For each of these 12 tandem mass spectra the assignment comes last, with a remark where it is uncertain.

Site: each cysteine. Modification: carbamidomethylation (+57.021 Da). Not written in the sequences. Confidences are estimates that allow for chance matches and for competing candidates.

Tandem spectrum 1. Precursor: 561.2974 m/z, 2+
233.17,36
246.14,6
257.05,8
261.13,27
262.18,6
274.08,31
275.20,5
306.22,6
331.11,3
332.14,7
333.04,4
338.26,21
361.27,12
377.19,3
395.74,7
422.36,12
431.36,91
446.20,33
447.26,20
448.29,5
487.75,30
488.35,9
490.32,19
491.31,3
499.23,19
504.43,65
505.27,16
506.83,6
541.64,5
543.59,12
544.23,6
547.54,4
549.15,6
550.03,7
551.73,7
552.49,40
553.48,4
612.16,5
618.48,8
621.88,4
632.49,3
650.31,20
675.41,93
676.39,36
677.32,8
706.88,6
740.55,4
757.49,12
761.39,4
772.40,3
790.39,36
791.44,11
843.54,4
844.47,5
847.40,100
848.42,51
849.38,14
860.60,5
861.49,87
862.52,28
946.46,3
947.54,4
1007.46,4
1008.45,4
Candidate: FLAN[Deamidated]GKEVSR
Match confidence: 99%
Marked peaks: 675.41 y6 | 431.36 y8²⁺ | 861.49 y8 | 504.43 b5 | 552.49 precursor-H2O²⁺ | 790.39 y7 | 676.39 y6 isotope | 233.17 a2 | 487.75 y9²⁺ | 862.52 y8 isotope | 261.13 b2 | 338.26 y6²⁺ | 447.26 b4 | 490.32 y4 | 505.27 b5 isotope | 361.27 y3 | 791.44 y7 isotope | 618.48 y5 | 332.14 b3 | 395.74 y7²⁺ | 262.18 y2 | 860.60 b8 | 844.47 y8-NH3 | 448.29 b4 isotope | 761.39 b7 | 947.54 b9 | 772.40 y7-H2O | 491.31 y4 isotope | 632.49 b6

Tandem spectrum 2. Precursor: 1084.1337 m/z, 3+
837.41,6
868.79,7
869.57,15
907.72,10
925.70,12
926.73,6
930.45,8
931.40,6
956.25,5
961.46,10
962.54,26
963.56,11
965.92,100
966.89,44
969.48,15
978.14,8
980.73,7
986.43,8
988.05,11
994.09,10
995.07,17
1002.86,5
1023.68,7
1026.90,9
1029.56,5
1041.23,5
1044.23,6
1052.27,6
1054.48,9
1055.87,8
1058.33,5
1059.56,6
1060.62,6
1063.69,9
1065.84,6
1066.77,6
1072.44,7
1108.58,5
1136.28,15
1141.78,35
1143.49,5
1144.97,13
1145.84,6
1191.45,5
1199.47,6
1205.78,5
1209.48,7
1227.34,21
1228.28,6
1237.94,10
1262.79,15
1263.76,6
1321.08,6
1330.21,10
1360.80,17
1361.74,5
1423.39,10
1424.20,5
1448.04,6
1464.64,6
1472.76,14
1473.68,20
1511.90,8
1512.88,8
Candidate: ATVSGDHWDHGLN[Ammonia-loss]GENWEGKDGAGNAWVCK
Match confidence: 55%
Also possible: ATVSGDHWDHGLNGEN[Ammonia-loss]WEGKDGAGNAWVCK (prob. 15%); none of these (prob. 30%)
The doubt is over which residue is modified.
Marked peaks for the leading candidate: 1141.78 y21²⁺ | 962.54 y9 | 995.07 b18²⁺ | 1360.80 y24²⁺ | 969.48 b9 | 1136.28 b21-H2O²⁺ | 1262.79 y12 | 1472.76 b28²⁺ | 1144.97 b21²⁺ | 963.56 y9 isotope | 988.05 y18²⁺ | 1423.39 b27²⁺ | 907.72 y24³⁺ | 1237.94 b24²⁺ | 994.09 y27³⁺ | 1330.21 b26²⁺ | 1026.90 y28³⁺ | 1023.68 b19²⁺ | 1059.56 y10-H2O | 1263.76 y12 isotope | 1205.78 y11

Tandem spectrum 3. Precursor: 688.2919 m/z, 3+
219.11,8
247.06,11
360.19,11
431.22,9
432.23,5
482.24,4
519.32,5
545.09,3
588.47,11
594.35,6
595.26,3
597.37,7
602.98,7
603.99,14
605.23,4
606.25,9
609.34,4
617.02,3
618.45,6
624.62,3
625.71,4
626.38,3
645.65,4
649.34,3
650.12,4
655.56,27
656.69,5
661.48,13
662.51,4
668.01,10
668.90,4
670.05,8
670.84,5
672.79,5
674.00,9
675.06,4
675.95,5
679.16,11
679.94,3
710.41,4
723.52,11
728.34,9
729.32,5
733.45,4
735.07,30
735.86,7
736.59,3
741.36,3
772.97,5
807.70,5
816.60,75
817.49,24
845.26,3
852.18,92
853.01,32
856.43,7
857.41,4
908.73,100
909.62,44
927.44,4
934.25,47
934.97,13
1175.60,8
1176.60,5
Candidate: DMLAYFAEHGAQMDGYDK as its M+1 isotope
Match confidence: 99%
Marked peaks: 908.73 y16²⁺ | 852.18 y15²⁺ | 816.60 y14²⁺ | 735.07 y13²⁺ | 603.99 b11²⁺ | 661.48 y12²⁺ | 360.19 b3 | 247.06 b2 | 668.01 b12²⁺ | 606.25 y16³⁺ | 431.22 b4 | 728.34 y6 | 219.11 a2 | 856.43 y7 | 597.37 y5 | 594.35 b5 | 729.32 y6 isotope | 482.24 y4 | 733.45 b13²⁺ | 625.71 y11²⁺ | 857.41 y7 isotope | 927.44 y8 | 741.36 b6

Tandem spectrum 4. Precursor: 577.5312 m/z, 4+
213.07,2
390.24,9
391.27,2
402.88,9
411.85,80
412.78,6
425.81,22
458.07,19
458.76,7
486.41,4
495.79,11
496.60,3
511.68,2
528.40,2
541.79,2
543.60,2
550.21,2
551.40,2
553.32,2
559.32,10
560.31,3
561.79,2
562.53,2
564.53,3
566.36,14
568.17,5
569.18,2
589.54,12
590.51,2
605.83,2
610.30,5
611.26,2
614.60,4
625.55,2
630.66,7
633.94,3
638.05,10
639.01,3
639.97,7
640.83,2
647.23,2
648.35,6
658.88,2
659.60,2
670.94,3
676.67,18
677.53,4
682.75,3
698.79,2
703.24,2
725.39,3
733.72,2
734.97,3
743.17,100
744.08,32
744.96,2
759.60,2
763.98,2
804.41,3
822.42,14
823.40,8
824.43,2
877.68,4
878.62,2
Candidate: GGKWCGLRDFPPLPDGYGASR as its M+1 isotope
Match confidence: 99%
Marked peaks: 743.17 b13²⁺ | 411.85 y8²⁺ | 425.81 b11³⁺ | 458.07 b12³⁺ or b8²⁺ | 822.42 y8 | 566.36 b15³⁺ | 589.54 b10²⁺ | 495.79 b13³⁺ | 638.05 b11²⁺ | 390.24 y4 | 823.40 y8 isotope | 610.30 y6 | 877.68 b16²⁺ | 804.41 y8-H2O | 725.39 y7 | 553.32 y5 | 391.27 y4 isotope | 611.26 y6 isotope

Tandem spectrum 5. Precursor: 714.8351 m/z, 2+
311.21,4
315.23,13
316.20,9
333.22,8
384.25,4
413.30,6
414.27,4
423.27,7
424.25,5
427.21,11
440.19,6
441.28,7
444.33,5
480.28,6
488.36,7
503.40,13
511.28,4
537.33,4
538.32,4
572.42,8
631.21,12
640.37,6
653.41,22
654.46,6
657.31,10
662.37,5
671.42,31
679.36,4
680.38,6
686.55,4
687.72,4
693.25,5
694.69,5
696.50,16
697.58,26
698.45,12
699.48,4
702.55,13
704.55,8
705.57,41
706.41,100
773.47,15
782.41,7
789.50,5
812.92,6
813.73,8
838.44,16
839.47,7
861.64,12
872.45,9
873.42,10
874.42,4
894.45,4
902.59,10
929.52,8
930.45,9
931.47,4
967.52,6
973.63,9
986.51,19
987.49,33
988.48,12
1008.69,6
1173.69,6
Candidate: GGGLGVGGPAGGEGDGGR as its M+2 isotope
Match confidence: 90%
Marked peaks: 986.51 y12 | 657.31 y16²⁺ | 872.45 y10 | 929.52 y11 | 441.28 b6 | 423.27 b6-H2O | 413.30 a6 | 480.28 b7-H2O | 444.33 y5-NH3 | 537.33 b8-H2O

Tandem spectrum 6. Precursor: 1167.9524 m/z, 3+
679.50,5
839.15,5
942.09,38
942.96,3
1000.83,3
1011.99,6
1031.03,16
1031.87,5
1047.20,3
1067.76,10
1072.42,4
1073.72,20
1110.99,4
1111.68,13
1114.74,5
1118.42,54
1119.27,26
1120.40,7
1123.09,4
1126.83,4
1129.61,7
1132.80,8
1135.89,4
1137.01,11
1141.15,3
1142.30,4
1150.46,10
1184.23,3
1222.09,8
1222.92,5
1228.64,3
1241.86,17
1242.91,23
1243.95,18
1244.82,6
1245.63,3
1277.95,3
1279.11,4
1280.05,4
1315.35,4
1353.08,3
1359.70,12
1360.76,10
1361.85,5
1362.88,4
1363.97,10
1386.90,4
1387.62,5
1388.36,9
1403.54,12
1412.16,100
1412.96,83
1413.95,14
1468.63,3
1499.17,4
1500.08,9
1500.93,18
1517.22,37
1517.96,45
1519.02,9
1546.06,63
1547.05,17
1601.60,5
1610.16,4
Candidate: no reliable match

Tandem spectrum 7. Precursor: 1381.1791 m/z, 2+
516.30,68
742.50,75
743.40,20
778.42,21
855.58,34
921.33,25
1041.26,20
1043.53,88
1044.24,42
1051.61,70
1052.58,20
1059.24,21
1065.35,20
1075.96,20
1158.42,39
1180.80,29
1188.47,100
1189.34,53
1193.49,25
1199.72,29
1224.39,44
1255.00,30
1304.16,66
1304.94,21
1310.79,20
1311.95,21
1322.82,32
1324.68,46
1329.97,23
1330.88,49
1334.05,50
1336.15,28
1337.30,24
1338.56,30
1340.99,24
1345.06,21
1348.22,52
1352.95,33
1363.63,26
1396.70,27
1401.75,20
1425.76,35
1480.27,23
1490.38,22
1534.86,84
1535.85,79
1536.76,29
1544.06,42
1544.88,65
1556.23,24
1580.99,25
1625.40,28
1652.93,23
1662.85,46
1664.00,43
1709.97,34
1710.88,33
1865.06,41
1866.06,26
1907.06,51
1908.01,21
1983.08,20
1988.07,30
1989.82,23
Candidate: LAEAPEWVSDKPQEEPVLPEPSGAGK as its M+1 isotope
Match confidence: 85%
Also possible: none of these (prob. 15%)
Marked peaks: 1534.86 y15 | 1535.85 y15 isotope | 742.50 y8 | 1051.61 y11 | 516.30 y6 | 1662.85 y16 | 1224.39 y23²⁺ | 1664.00 y16 isotope | 1865.06 y18 | 855.58 y9 | 1709.97 b15 | 1710.88 b15 isotope | 1180.80 y12 | 1866.06 y18 isotope | 1580.99 b14 | 1052.58 y11 isotope | 743.40 y8 isotope | 1075.96 y20²⁺

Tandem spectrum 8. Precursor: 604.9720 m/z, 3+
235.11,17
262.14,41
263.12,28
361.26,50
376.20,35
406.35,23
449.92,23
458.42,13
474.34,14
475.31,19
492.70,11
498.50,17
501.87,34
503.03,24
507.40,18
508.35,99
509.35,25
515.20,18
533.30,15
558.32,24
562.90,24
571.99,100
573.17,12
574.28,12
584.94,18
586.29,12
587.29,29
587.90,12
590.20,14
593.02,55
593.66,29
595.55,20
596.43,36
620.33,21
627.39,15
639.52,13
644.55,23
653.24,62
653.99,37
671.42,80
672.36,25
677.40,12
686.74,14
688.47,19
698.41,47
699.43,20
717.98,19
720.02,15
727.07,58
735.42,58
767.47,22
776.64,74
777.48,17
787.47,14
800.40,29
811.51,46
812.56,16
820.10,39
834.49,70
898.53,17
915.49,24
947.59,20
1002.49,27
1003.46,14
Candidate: KALQDAALSDEYFVSR
Match confidence: 99%
Marked peaks: 571.99 b11²⁺ | 508.35 y4 | 671.42 y5 | 776.64 b14²⁺ | 653.24 b12²⁺ | 727.07 b13²⁺ | 361.26 y3 | 698.41 b7 | 811.51 b8 | 262.14 y2 | 820.10 b15²⁺ | 501.87 y8²⁺ | 800.40 y6 | 1002.49 y8 | 509.35 y4 isotope | 672.36 y5 isotope | 562.90 b11-H2O²⁺ | 558.32 y9²⁺ | 915.49 y7 | 406.35 b8²⁺ | 449.92 b9²⁺ | 767.47 b14-H2O²⁺ | 699.43 b7 isotope | 717.98 b13-H2O²⁺ | 507.40 b10²⁺ | 898.53 b9 | 812.56 b8 isotope | 627.39 b6 | 1003.46 y8 isotope | 458.42 y7²⁺

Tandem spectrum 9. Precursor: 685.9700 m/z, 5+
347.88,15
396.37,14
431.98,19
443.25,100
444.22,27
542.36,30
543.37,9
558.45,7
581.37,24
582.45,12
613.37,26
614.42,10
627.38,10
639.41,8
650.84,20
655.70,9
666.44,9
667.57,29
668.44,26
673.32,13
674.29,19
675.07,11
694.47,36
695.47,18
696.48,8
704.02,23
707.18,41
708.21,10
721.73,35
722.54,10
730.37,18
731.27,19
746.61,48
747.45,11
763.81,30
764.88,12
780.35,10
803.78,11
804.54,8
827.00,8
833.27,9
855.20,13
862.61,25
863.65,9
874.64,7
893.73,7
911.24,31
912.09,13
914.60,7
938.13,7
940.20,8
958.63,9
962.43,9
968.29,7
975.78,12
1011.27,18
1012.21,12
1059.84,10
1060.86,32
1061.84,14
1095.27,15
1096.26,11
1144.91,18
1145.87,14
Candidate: DRPVLLPAPGVQLTSLTHVEDVASMLAAVPGNR as its M+2 isotope
Match confidence: 98%
Marked peaks: 443.25 y4 | 694.47 b6 | 911.24 y27³⁺ | 542.36 y5 | 444.22 y4 isotope | 613.37 y6 | 862.61 b8 | 581.37 b5 | 431.98 b8²⁺ | 695.47 b6 isotope | 347.88 b6²⁺ | 396.37 b7²⁺ | 582.45 b5 isotope | 803.78 y23³⁺ or b23³⁺ | 614.42 y6 isotope | 666.44 y7-H2O or a6 | 863.65 b8 isotope | 543.37 y5 isotope | 938.13 b27³⁺ | 558.45 b11²⁺

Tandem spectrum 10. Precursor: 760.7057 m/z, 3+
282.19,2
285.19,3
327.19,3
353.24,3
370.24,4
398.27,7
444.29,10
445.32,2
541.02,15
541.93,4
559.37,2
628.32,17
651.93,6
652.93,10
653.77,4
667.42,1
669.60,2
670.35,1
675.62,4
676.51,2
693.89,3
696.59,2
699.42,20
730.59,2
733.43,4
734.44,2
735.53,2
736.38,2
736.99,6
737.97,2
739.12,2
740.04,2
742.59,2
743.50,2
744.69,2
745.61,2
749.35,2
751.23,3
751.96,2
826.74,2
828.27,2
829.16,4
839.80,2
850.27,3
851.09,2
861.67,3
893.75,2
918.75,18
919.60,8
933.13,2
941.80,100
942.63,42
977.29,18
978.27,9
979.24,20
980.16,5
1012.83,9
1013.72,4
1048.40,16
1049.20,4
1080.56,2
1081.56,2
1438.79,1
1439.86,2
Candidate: ALAAAPQGQPGEEKKEDDPAEK as its M+1 isotope
Match confidence: 70%
Also possible: ALAAAPQGQ[Deamidated]PGEEKKEDDPAEK (prob. 10%); ALAAAPQ[Deamidated]GQPGEEKKEDDPAEK (prob. 5%)
A deamidated peptide is hard to tell from a heavier isotope of the unmodified one.
Marked peaks for the leading candidate: 941.80 y17²⁺ | 699.42 y20³⁺ | 977.29 y18²⁺ | 918.75 b18²⁺ | 628.32 y17³⁺ | 1048.40 y20²⁺ | 444.29 y4 | 1012.83 y19²⁺ | 398.27 b5 | 370.24 a5 | 829.16 y15²⁺ | 327.19 b4 | 445.32 y4 isotope | 559.37 y5 | 736.38 y13²⁺

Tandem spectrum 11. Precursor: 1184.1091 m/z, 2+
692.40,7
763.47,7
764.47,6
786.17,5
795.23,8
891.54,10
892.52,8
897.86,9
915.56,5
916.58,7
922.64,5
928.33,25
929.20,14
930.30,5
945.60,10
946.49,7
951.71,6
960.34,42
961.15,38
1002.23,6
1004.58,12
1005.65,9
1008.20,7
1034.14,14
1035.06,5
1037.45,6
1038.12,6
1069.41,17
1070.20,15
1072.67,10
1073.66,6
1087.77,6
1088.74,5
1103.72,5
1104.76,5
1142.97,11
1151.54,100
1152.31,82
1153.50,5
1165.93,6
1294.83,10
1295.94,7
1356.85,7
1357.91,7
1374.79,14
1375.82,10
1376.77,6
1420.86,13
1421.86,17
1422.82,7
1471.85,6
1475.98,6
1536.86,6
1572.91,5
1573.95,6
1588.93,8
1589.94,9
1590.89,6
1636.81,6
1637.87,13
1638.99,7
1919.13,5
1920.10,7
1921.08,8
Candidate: VEAFPGKTDGM[Oxidation]LVIQ[Deamidated]AGYSPLR as its M+1 isotope
Match confidence: 50%
Also possible: VEAFPGKTDGM[Oxidation]LVIQAGYSPLR as its M+2 isotope (prob. 40%)
A deamidated peptide is hard to tell from a heavier isotope of the unmodified one.
Marked peaks for the leading candidate: 960.34 y18²⁺ | 1421.86 y13 | 1034.14 y19²⁺ | 1637.87 y15 | 945.60 b9 | 1005.65 y9 | 892.52 y8 | 1921.08 y18 isotope | 946.49 b9 isotope | 1422.82 y13 isotope | 1920.10 y18 | 763.47 y7 | 692.40 y6 | 1638.99 y15 isotope | 1536.86 y14 | 1104.76 y10

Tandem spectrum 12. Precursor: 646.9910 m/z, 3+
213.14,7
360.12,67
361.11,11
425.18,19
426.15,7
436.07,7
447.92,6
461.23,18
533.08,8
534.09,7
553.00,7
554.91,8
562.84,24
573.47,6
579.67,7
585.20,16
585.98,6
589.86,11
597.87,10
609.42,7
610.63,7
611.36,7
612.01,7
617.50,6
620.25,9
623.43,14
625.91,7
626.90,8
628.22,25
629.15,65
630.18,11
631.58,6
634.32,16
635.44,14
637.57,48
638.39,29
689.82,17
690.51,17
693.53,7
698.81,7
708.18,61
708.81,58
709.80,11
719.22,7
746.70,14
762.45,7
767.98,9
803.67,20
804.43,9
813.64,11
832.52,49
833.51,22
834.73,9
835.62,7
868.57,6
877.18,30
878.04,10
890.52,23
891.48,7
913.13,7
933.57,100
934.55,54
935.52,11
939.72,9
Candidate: ANFNIALKGDEDFEAKR as its M+1 isotope
Match confidence: 98%
Marked peaks: 877.18 y15²⁺ | 803.67 y14²⁺ | 689.82 y12²⁺ | 585.20 y15³⁺ | 746.70 y13²⁺ | 597.87 y10²⁺ | 447.92 y7²⁺

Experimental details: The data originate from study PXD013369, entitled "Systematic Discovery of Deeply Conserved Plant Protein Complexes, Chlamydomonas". Organism: Chlamydomonas reinhardtii. The sample: run type: fraction series; strain: UTEX 2337 (cell wall-less); material: whole cells; extract: nuclear extract (CelLytic PN kit); method: size exclusion fractionation (BioSep-SEC-s4000), Orbitrap Fusion; fraction: 34. The peptides come from proteins digested with trypsin. Fragment m/z values are accurate only to about 0.5.